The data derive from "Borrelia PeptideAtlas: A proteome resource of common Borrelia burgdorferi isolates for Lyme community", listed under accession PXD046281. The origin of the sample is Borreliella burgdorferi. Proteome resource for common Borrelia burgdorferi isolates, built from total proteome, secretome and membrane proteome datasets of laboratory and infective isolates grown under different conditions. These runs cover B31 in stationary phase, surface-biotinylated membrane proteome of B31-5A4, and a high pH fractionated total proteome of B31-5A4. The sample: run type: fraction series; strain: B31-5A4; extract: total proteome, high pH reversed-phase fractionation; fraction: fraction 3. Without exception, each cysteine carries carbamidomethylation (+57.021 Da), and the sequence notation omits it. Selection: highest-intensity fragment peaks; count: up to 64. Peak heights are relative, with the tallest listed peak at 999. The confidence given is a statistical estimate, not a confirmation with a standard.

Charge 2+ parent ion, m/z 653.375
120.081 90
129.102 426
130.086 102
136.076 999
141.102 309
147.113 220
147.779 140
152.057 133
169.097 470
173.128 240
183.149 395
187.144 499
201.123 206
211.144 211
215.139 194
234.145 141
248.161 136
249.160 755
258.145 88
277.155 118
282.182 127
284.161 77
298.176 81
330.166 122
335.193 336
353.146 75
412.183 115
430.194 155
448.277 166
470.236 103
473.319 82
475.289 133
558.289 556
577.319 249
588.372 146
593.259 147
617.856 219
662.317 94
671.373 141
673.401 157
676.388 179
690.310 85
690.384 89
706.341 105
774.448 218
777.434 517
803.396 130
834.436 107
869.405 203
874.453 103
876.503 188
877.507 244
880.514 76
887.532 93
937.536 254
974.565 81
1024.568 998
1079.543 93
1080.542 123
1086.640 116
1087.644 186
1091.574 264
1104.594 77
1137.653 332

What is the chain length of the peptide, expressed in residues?
11 amino acid residues.

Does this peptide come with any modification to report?
Modified: yes (acetylation on the N-terminus).

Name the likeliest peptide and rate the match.
[Acetyl]-YPLITVEITSK (prob. 90%)

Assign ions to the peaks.
147.113 is y1; 234.145 is y2; 335.193 is y3; 448.277 is y4; 577.319 is y5; 676.388 is y6; 777.434 is y7; 129.102 is y1-H2O; 130.086 is y1-NH3; 330.166 is TVE internal; 136.076 is imm(Y)